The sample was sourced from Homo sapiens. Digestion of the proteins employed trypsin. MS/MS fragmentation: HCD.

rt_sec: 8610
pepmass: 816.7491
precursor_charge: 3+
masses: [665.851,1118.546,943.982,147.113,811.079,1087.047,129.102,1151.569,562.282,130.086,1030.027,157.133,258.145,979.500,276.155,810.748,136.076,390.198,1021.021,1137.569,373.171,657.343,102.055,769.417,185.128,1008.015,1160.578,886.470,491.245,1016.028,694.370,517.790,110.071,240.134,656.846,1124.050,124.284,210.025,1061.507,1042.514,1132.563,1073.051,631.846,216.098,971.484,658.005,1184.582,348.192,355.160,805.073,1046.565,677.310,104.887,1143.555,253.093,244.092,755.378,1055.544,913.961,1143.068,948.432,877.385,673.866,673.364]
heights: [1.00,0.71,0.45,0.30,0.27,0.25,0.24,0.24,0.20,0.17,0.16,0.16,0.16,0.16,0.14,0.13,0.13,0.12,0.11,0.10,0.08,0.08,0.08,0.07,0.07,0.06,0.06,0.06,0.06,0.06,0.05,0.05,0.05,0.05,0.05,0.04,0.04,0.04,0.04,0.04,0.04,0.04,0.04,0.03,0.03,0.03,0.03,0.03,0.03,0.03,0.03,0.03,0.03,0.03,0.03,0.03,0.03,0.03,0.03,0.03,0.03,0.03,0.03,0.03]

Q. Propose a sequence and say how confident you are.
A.
#1 ALYEQEIRDLRLAAEDATNEK, 0.98

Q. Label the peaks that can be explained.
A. immonium E 102.055 | y1-H2O+ 129.102 | y1-NH3+ 130.086 | immonium Y 136.076 | y1+ 147.113 | a2+ 157.133 | b2+ 185.128 | internal TN 216.098 | internal NE 244.092 | y2-H2O+ 258.145 | y2+ 276.155 | b3+ 348.192 | y3-NH3+ 373.171 | y3+ 390.198 | y4+ 491.245 | y5+ 562.282 | y12-H2O++ 656.846 | y12-NH3++ 657.343 | y12++ 665.851 | y6+ 677.310 | b11++ 694.370 | y19+++ 755.378 | p-H2O+++ 810.748 | p-NH3+++ 811.079 | y8+ 877.385 | b15++ 886.470 | y16-NH3++ 913.961 | b16++ 943.982 | y9+ 948.432 | b17++ 979.500 | b18-H2O++ 1021.021 | b18++ 1030.027 | y18-NH3++ 1042.514 | y10+ 1061.507 | b19++ 1087.047 | b9+ 1118.546 | y19-NH3++ 1124.050 | y19++ 1132.563 | b20++ 1151.569